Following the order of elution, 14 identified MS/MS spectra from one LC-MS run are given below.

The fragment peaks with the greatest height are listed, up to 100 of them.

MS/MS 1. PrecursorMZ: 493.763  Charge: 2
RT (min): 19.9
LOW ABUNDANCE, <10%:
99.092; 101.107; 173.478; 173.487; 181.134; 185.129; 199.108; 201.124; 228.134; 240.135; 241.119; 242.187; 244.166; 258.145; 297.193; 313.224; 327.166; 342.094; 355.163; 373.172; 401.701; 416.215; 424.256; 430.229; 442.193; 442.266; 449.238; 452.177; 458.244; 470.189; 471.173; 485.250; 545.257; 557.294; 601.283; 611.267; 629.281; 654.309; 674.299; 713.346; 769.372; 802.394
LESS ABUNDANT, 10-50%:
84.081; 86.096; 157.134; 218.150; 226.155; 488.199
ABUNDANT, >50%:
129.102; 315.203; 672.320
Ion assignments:
y2 218.150
y3 315.203
y4 430.229
y5 545.257
y6 674.299
y7 802.394
y7^2 401.701
y8^2 458.244
b2 185.129
b3 313.224
b4 442.266
b5 557.294
b6 672.320
b7 769.372
b8^2 449.238
y2-NH3 201.124
y3-H2O 297.193
b4-H2O 424.256
b6-H2O 654.309
a2 157.134
prec-NH3^2 485.250
internal PK 226.155
internal KE-H2O 240.135
internal LK 242.187
internal KE 258.145
internal KED-H2O 355.163
internal KED 373.172
internal KEDD 488.199
K-NH3 immonium 84.081
L/I immonium 86.096
K immonium 101.107
Interpretation: ALKEDDPKA (99%)
Chemical formula: C42H71N11O16
Matched intensity: 72%
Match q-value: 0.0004
Measured neutral mass: 985.511 Da

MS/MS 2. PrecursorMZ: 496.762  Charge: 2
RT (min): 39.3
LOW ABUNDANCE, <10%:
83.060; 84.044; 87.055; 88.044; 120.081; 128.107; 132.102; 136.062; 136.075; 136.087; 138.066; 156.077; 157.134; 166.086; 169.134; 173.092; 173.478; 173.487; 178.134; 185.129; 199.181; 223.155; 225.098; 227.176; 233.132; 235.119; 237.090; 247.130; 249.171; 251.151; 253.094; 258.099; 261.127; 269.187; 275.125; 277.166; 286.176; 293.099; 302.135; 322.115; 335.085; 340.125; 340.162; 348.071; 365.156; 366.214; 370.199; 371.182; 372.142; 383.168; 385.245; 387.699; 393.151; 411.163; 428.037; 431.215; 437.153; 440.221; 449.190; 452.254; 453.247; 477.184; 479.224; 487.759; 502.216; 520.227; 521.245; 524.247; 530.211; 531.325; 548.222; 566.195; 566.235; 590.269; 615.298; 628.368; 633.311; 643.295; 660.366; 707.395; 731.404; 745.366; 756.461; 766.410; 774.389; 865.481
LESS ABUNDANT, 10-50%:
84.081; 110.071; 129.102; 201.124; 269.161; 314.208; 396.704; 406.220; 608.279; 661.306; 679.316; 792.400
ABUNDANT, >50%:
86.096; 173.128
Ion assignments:
y1 132.102
y2 269.161
y3 406.220
y4 521.245
y4^2 261.127
y5 608.279
y6 679.316
y6^2 340.162
y7 792.400
y7^2 396.704
y8^2 453.247
b2 201.124
b3 314.208
b4 385.245
b8^2 431.215
y2-H2O 251.151
y5-H2O 590.269
y6-H2O 661.306
y7-H2O 774.389
y7-H2O^2 387.699
a2 173.128
prec-H2O^2 487.759
internal LA-CO 157.134
internal LA 185.129
internal LL-CO 199.181
internal DH-CO 225.098
internal LL 227.176
internal HH-CO 247.130
internal DH 253.094
internal HH 275.125
internal SDH-H2O 322.115
internal SDH 340.125
internal ASDH 411.163
internal SDHH 477.184
L/I immonium 86.096
H immonium 110.071
Interpretation: SLLASDHHL (99%)
Chemical formula: C43H69N13O14
Matched intensity: 73%
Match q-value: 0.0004
Measured neutral mass: 991.509 Da

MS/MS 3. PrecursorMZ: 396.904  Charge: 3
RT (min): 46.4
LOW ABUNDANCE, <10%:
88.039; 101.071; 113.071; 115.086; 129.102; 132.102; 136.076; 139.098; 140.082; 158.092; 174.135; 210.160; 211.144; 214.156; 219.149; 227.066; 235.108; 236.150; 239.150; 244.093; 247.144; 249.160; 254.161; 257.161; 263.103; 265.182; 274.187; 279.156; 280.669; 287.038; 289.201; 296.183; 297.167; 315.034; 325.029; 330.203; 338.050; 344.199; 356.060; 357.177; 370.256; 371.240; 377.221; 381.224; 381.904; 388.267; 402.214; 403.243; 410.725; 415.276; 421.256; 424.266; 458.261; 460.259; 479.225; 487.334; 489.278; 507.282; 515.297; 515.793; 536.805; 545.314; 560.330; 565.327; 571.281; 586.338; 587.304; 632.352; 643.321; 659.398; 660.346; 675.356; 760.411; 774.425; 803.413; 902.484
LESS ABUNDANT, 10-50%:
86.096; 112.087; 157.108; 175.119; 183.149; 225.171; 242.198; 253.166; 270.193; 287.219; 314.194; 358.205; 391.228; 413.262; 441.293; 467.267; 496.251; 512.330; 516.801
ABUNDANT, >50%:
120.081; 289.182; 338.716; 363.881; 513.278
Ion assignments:
y2 274.187
y4^2 265.182
y5^2 338.716
y7^2 460.259
y8^2 516.801
b2 270.193
b4 513.278
b5 660.346
b7^2 458.261
y2-NH3 257.161
y3-NH3 413.262
y4-NH3 512.330
y5-NH3 659.398
y5-NH3^2 330.203
y6-NH3 774.425
y7-NH3 902.484
b2-NH3 253.166
b3-NH3 381.224
b4-NH3 496.251
b5-NH3 643.321
a2 242.198
a3 370.256
a5 632.352
prec-NH3^3 391.228
internal FV-CO 219.149
internal DF-CO 235.108
internal QD 244.093
internal FV 247.144
internal DF 263.103
internal IQD 357.177
internal FVR 403.243
L/I immonium 86.096
D immonium 88.039
Q immonium 101.071
R-NH3 immonium 112.087
F immonium 120.081
Interpretation: RIQDFVRRV (99%)
Chemical formula: C52H89N19O13
Matched intensity: 53%
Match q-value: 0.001
Measured neutral mass: 1187.690 Da

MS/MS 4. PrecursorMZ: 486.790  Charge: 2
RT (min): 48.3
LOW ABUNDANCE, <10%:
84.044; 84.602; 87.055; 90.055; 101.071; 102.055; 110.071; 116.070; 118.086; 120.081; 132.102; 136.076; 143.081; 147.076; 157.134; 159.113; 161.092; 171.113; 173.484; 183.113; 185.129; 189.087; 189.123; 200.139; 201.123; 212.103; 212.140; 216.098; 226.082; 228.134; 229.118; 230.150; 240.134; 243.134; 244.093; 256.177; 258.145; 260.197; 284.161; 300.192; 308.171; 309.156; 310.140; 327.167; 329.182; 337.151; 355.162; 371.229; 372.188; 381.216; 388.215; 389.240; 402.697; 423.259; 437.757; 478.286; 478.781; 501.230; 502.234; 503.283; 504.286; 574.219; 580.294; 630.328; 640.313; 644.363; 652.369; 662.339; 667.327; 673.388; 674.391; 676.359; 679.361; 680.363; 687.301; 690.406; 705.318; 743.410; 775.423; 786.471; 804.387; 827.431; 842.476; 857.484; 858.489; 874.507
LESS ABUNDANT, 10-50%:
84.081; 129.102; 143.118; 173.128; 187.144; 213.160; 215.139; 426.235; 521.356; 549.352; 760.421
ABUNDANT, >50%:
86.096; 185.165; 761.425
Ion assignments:
y1 132.102
y2 260.197
y3 389.240
y4 503.283
y6 673.388
y7 760.421
b2 213.160
b3 300.192
y3-H2O 371.229
a2 185.165
internal ISG-H2O 240.134
internal ISG 258.145
internal NEK 372.188
E-H2O immonium 84.044
K-NH3 immonium 84.081
L/I immonium 86.096
N immonium 87.055
E immonium 102.055
Interpretation: VISGINEKL (99%)
Chemical formula: C43H77N11O14
Matched intensity: 36%
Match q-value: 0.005
Measured neutral mass: 971.565 Da

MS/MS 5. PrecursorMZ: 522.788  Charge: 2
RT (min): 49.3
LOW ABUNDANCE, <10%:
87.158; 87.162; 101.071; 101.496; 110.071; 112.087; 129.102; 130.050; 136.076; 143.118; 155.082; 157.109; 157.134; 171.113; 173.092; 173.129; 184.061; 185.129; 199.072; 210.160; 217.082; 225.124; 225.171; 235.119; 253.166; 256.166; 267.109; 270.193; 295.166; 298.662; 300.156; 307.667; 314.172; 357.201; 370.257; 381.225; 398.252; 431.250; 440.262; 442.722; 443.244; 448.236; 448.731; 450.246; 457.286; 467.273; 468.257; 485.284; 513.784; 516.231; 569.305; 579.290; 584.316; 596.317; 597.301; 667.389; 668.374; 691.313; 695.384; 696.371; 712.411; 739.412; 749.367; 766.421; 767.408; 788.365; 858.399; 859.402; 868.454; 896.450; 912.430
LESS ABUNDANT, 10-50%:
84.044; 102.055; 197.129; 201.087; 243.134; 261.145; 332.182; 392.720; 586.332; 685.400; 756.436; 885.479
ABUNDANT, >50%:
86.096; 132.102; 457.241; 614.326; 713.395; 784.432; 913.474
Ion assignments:
y1 132.102
y2 261.145
y3 332.182
y4 431.250
b2 270.193
b3 398.252
b4 485.284
b5 614.326
b5^2 307.667
b6 713.395
b6^2 357.201
b7 784.432
b7^2 392.720
b8 913.474
b8^2 457.241
y2-H2O 243.134
y3-H2O 314.172
b2-NH3 253.166
b3-NH3 381.225
b4-H2O 467.273
b4-NH3 468.257
b5-H2O 596.317
b5-NH3 597.301
b5-H2O^2 298.662
b6-H2O 695.384
b6-NH3 696.371
b7-H2O 766.421
b7-NH3 767.408
b8-NH3 896.450
b8-H2O^2 448.236
b8-NH3^2 448.731
a3 370.257
a4 457.286
a5 586.332
a6 685.400
a7 756.436
a8 885.479
prec-H2O^2 513.784
internal VA-CO 143.118
internal VA 171.113
internal AE-CO 173.092
internal SE-H2O 199.072
internal AE 201.087
internal SE 217.082
internal EVA 300.156
E-H2O immonium 84.044
L/I immonium 86.096
Q immonium 101.071
E immonium 102.055
R-NH3 immonium 112.087
Interpretation: RLQSEVAEL (99%)
Chemical formula: C44H77N13O16
Matched intensity: 88%
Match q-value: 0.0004
Measured neutral mass: 1043.561 Da

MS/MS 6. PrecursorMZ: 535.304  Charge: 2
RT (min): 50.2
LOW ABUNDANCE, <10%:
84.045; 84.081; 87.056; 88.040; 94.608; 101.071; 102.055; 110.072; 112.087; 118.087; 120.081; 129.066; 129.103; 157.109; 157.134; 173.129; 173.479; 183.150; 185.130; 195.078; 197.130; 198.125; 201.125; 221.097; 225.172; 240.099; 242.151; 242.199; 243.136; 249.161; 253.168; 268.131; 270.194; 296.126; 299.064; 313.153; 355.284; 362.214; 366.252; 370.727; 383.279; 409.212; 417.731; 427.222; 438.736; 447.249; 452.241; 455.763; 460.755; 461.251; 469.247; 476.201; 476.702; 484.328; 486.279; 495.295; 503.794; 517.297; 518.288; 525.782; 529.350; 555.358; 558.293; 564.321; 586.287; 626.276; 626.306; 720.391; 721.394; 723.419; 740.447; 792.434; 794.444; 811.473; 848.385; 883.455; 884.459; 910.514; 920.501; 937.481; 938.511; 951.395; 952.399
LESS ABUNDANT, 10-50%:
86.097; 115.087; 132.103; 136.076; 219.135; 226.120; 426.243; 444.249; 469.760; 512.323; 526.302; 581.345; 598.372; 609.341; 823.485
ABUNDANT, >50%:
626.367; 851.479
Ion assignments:
y1 132.103
y2 219.135
y4 444.249
y5 558.293
b2 270.194
b3 383.279
b4 512.323
b5 626.367
b6 723.419
b6^2 362.214
b7 851.479
b7^2 426.243
b8 938.511
b8^2 469.760
y2-H2O 201.125
y4-NH3 427.222
b2-NH3 253.168
b3-NH3 366.252
b4-NH3 495.295
b5-NH3 609.341
b7-NH3^2 417.731
b8-H2O 920.501
b8-H2O^2 460.755
b8-NH3^2 461.251
a2 242.199
a3 355.284
a4 484.328
a5 598.372
a7 823.485
a8 910.514
prec-H2O^2 526.302
internal PQ-CO 198.125
internal PQ 226.120
internal LE 243.136
internal PQS 313.153
E-H2O immonium 84.045
L/I immonium 86.097
N immonium 87.056
Q immonium 101.071
E immonium 102.055
R-NH3 immonium 112.087
Interpretation: RILENPQSL (99%)
Chemical formula: C46H80N14O15
Matched intensity: 69%
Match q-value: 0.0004
Measured neutral mass: 1068.593 Da

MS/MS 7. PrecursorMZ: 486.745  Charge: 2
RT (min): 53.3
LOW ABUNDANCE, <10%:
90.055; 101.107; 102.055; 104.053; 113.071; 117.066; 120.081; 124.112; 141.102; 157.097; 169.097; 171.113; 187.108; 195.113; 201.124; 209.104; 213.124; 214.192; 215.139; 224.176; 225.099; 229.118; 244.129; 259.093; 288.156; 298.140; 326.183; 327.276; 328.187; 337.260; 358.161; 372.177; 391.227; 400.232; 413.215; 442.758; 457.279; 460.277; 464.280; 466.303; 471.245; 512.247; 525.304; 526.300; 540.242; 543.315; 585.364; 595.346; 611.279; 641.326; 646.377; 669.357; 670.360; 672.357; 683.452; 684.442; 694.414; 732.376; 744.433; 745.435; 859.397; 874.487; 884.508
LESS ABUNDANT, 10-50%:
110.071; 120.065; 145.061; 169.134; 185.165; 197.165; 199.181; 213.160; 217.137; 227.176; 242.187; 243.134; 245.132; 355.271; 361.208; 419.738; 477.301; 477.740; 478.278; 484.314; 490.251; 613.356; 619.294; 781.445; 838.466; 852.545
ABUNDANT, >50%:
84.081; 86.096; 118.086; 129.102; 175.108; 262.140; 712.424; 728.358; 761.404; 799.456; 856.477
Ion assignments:
y1 118.086
y3 326.183
y4 413.215
y5 526.300
y6 641.326
y7 728.358
y8 859.397
b2 245.132
y2-H2O 171.113
a2 217.137
prec-H2O^2 477.740
L/I immonium 86.096
M immonium 104.053
H immonium 110.071
Interpretation: LMSDLSHAV (99%)
Chemical formula: C41H69N11O14S
Matched intensity: 20%
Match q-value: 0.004
Measured neutral mass: 971.475 Da
Likely co-fragmented peptide: VLDSVKLEA [z=2] - y1 90.055, b2 213.160, b3 328.187, y4 460.277, y6 646.377, y7 761.404, y8 874.487, b8 884.508

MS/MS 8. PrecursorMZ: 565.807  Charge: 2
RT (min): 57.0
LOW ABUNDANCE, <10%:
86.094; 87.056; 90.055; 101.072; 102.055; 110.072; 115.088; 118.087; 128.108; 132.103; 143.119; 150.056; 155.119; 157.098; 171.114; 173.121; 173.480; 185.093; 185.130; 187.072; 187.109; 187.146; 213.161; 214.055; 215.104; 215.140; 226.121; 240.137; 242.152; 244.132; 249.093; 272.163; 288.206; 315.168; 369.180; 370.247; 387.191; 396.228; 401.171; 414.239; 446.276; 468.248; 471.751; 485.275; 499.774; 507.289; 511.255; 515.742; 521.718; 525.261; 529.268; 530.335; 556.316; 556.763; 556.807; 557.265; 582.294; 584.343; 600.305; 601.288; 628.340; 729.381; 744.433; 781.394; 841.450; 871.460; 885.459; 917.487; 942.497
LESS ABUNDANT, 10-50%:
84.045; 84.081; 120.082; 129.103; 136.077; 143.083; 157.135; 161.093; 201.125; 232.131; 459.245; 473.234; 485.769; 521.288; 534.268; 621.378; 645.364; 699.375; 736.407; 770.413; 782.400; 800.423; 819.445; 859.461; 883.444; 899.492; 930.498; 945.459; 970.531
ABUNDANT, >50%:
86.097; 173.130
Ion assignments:
y1 90.055
y2 161.093
y3 232.131
y6 530.335
y7 645.364
y8 744.433
y9 859.461
y10 930.498
b2 201.125
b3 272.163
b4 387.191
b6 601.288
b7 729.381
b8 800.423
b9 899.492
b10 970.531
b10^2 485.769
b11^2 521.288
y2-H2O 143.083
y7-NH3 628.340
y9-H2O 841.450
b4-H2O 369.180
b5-H2O 468.248
a2 173.130
prec-H2O^2 556.807
internal AV-CO 143.119
internal LA-CO 157.135
internal AV 171.114
internal LA 185.130
internal AD 187.072
internal DV-CO 187.109
internal DV 215.104
internal AVA 242.152
internal DK 244.132
internal DKA 315.168
internal KAVA 370.247
internal ADVD 401.171
internal VDKA 414.239
K-NH3 immonium 84.081
L/I immonium 86.097
Interpretation: SLADVDKAVAAA (99%)
Chemical formula: C48H83N13O18
Matched intensity: 57%
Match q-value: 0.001
Measured neutral mass: 1129.599 Da

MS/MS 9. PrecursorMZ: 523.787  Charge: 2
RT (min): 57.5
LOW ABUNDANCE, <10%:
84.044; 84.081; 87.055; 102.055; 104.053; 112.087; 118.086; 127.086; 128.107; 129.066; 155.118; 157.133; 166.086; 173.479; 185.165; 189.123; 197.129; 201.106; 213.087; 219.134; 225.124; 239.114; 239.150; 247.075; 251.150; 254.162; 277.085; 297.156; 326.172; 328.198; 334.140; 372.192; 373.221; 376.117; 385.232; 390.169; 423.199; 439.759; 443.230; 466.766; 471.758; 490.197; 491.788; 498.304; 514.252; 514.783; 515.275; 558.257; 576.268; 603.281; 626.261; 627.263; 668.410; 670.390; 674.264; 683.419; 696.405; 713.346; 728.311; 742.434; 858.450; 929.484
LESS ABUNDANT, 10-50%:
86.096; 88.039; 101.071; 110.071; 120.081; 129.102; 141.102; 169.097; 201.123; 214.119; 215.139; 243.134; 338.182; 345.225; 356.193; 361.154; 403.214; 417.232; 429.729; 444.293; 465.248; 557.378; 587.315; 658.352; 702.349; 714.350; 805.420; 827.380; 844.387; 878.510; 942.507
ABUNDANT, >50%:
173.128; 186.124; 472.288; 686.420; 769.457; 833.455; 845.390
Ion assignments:
y1 118.086
y2 189.123
y3 345.225
y4 444.293
y5 557.378
y6 686.420
y7 833.455
y7^2 417.232
y8^2 466.766
b2 214.119
b3 361.154
b4 490.197
b5 603.281
b6 702.349
b7 858.450
b7^2 429.729
b8 929.484
b8^2 465.248
y3-NH3 328.198
y6-H2O 668.410
y7-CH4SO 769.457
y7-CH4SO^2 385.232
b3-CH4SO 297.156
a1 87.055
a2 186.124
prec-CH4SO^2 491.788
prec-H2O^2 514.783
prec-NH3^2 515.275
internal M[+15.9949]EL 390.169
internal ELVR 498.304
E-H2O immonium 84.044
L/I immonium 86.096
E immonium 102.055
M immonium 104.053
R-NH3 immonium 112.087
Interpretation: NVM[+15.9949]ELVRAV (99%)
Chemical formula: C44H79N13O14S
Matched intensity: 43%
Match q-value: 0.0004
Measured neutral mass: 1045.559 Da
Likely co-fragmented peptide: EIFADPRTV [z=2] - y2 219.134, b2 243.134, y4 472.288, b5 576.268, y5 587.315, y6 658.352, y7 805.420

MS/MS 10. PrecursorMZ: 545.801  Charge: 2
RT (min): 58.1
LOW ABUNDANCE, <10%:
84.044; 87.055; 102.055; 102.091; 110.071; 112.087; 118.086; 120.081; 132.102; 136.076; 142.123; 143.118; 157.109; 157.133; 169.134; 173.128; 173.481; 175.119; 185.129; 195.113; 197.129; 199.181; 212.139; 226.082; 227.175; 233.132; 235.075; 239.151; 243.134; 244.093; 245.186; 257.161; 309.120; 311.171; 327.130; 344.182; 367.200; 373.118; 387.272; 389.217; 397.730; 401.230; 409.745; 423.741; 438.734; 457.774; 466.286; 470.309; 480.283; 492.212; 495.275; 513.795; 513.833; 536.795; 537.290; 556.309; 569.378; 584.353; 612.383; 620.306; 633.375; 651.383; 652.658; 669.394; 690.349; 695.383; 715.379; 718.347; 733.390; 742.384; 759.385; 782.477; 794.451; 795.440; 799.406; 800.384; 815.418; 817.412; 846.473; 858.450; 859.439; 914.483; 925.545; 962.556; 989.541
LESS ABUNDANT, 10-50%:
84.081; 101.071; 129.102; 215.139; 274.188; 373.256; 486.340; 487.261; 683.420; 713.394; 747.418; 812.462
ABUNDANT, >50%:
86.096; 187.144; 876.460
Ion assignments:
y1 118.086
y2 274.188
y3 373.256
y4 486.340
y5 633.375
y6 747.418
y7 876.460
y7^2 438.734
y8 989.541
y8^2 495.275
b2 215.139
b3 344.182
b6 718.347
b7 817.412
b8^2 487.261
y2-NH3 257.161
y5-CH4SO 569.378
y6-CH4SO 683.420
y7-CH4SO 812.462
y7-H2O 858.450
y7-NH3 859.439
y8-CH4SO 925.545
b2-H2O 197.129
b7-H2O 799.406
b7-NH3 800.384
a2 187.144
a6 690.349
prec-H2O^2 536.795
prec-NH3^2 537.290
internal EN-H2O 226.082
internal LE 243.134
internal EN 244.093
E-H2O immonium 84.044
L/I immonium 86.096
N immonium 87.055
E immonium 102.055
R-NH3 immonium 112.087
Interpretation: TLENM[+15.9949]LVRV (99%)
Chemical formula: C46H83N13O15S
Matched intensity: 66%
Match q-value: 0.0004
Measured neutral mass: 1089.587 Da

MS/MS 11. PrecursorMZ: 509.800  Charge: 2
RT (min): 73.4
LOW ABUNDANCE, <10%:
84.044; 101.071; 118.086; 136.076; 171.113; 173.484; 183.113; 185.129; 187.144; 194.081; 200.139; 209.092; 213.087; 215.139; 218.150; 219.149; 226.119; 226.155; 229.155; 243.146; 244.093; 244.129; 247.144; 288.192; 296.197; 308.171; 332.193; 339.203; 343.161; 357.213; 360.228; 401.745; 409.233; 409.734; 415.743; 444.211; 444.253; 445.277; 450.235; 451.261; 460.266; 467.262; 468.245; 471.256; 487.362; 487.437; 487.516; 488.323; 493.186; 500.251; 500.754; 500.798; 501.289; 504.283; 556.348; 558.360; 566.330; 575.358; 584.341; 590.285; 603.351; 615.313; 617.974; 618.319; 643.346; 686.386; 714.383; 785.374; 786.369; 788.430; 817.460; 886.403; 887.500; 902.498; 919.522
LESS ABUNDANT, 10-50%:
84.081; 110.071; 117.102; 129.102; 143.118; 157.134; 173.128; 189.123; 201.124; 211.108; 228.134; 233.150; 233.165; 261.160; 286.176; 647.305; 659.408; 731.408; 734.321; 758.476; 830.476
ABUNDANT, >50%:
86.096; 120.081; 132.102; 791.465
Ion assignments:
y1 132.102
y2 189.123
y3 288.192
y7 791.465
y8 919.522
y8^2 460.266
b2 228.134
b3 343.161
b4 471.256
b5 584.341
b6 731.408
b7 830.476
b7^2 415.743
b8 887.500
b8^2 444.253
y2-H2O 171.113
y6-NH3 659.408
y8-NH3 902.498
y8-H2O^2 451.261
b2-NH3 211.108
b5-H2O 566.330
b6-NH3 714.383
a2 200.139
a5 556.348
prec-H2O^2 500.798
prec-NH3^2 501.289
internal FV-CO 219.149
internal LF-CO 233.165
internal QD 244.093
internal DK 244.129
internal FV 247.144
internal LF 261.160
internal DKL 357.213
internal LFV 360.228
internal KLFV 488.323
internal DKLF 504.283
Q-NH3 immonium 84.044
K-NH3 immonium 84.081
L/I immonium 86.096
Q immonium 101.071
F immonium 120.081
Interpretation: VQDKLFVGL (99%)
Chemical formula: C48H79N11O13
Matched intensity: 60%
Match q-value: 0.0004
Measured neutral mass: 1017.585 Da

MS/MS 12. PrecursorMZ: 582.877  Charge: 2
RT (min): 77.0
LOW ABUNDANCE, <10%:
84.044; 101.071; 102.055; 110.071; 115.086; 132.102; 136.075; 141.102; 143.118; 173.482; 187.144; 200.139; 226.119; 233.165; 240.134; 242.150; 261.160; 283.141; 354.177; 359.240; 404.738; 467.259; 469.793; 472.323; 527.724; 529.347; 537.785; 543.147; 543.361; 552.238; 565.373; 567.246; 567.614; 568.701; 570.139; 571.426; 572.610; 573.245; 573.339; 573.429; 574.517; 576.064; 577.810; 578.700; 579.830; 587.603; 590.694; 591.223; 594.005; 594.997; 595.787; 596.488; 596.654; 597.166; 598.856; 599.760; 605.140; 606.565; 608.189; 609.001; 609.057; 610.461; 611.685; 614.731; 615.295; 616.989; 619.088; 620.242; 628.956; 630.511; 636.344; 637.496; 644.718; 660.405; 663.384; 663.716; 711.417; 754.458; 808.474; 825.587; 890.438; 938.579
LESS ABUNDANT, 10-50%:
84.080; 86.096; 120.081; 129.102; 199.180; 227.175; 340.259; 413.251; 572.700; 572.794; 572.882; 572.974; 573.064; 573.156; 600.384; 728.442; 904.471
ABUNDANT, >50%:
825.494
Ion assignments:
y3 359.240
y4 472.323
y5 543.361
y6 600.384
y7 728.442
y8 825.494
y8^2 413.251
y9 938.579
y9^2 469.793
b2 227.175
b3 340.259
b5 565.373
y7-NH3 711.417
y8-NH3 808.474
y8-NH3^2 404.738
b10-H2O^2 529.347
a2 199.180
internal PQ 226.119
internal GAI 242.150
internal PQG 283.141
internal PQGA 354.177
internal PQGAI 467.259
Q-NH3 immonium 84.044
L/I immonium 86.096
Q immonium 101.071
Interpretation: LLIPQGAILRA (99%)
Chemical formula: C54H97N15O13
Matched intensity: 46%
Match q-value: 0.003
Measured neutral mass: 1163.739 Da

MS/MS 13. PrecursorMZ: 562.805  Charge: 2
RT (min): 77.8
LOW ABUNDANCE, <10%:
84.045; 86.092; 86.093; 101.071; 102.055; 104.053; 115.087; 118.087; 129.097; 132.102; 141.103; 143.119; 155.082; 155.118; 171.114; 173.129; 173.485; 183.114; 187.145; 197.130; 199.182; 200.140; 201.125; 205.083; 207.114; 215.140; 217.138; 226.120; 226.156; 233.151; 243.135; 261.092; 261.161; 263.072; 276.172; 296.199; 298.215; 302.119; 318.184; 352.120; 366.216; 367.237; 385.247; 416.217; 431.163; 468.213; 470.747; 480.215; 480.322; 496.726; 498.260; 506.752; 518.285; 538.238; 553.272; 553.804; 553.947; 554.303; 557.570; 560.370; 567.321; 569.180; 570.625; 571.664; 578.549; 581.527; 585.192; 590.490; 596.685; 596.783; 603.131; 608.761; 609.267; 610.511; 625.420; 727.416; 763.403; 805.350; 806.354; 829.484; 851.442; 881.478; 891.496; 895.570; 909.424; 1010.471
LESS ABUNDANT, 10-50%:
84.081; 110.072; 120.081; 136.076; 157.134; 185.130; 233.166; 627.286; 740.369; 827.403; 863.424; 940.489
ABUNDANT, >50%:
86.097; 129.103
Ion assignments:
y2 205.083
y3 352.120
y4 480.215
y5 627.286
y6 740.369
y7 827.403
y8 940.489
y8^2 470.747
b2 185.130
b3 298.215
b4 385.247
b9^2 518.285
y4-CH4SO 416.217
y7-CH4SO 763.403
b4-H2O 367.237
b5-H2O 480.322
a2 157.134
prec-H2O^2 553.804
internal LS-CO 173.129
internal LS-H2O 183.114
internal LS 201.125
internal IF-CO 233.166
internal IF 261.161
internal M[+15.9949]D 263.072
internal FK 276.172
internal FKM[+15.9949]D 538.238
K-NH3 immonium 84.081
L/I immonium 86.097
M immonium 104.053
F immonium 120.081
prec-H2O^2+i 554.303
Interpretation: ALLSIFKM[+15.9949]DA (99%)
Chemical formula: C51H85N11O15S
Matched intensity: 57%
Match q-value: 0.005
Measured neutral mass: 1123.595 Da

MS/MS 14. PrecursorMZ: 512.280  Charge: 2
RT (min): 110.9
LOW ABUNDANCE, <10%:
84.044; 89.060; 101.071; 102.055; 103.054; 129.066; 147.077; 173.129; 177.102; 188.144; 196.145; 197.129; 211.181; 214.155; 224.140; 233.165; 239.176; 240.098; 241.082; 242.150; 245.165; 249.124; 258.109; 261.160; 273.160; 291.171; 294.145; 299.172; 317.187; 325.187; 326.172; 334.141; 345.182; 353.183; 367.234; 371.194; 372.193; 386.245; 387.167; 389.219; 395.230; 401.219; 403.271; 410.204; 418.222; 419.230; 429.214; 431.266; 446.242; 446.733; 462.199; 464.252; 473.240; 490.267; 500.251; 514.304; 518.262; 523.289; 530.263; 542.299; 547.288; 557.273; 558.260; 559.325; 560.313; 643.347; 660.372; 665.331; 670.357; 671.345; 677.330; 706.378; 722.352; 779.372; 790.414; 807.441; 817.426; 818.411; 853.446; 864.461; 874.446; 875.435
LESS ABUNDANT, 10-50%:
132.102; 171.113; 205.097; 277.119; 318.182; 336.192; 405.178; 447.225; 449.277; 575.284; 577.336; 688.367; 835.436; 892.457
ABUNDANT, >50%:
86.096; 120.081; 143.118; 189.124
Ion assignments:
y1 132.102
y2 189.124
y3 336.192
y4 449.277
y5 577.336
y6 706.378
y7 853.446
b2 171.113
b3 318.182
b4 447.225
b5 575.284
b6 688.367
b7 835.436
b8 892.457
y4-H2O 431.266
y5-NH3 560.313
b4-H2O 429.214
b5-H2O 557.273
b5-NH3 558.260
b6-H2O 670.357
b6-NH3 671.345
b7-H2O 817.426
b7-NH3 818.411
b8-H2O 874.446
b8-NH3 875.435
a2 143.118
a4 419.230
a5 547.288
a6 660.372
a7 807.441
a8 864.461
internal FG-CO 177.102
internal FG 205.097
internal QI-CO 214.155
internal IF-CO 233.165
internal EQ-H2O 240.098
internal QI 242.150
internal FE-CO 249.124
internal EQ 258.109
internal IF 261.160
internal FE 277.119
internal EQI-H2O 353.183
internal EQI 371.194
internal FEQ-H2O 387.167
internal QIF 389.219
internal FEQ 405.178
internal QIFG 446.242
internal IFEQ 518.262
E-H2O immonium 84.044
L/I immonium 86.096
Q immonium 101.071
E immonium 102.055
F immonium 120.081
Interpretation: GIFEQIFGL (99%)
Chemical formula: C50H74N10O13
Matched intensity: 89%
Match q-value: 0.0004
Measured neutral mass: 1022.545 Da

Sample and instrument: The sample material stems from Homo sapiens. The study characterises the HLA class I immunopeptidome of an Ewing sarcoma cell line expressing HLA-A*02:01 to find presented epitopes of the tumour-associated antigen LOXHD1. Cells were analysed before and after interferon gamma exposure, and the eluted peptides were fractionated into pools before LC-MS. Recorded for this sample: run type: fraction series; strain: SK-N-MC expressing HLA-A*02:01; material: cells; health: Ewing sarcoma; treatment: interferon gamma; dose: 100 IU/mL; time: 24 h; extract: HLA class I peptides (bb7.2 immunoprecipitation); fraction: 7. Enzyme: none (no digestion step). Precursors were fragmented using HCD; instrument: Orbitrap Fusion.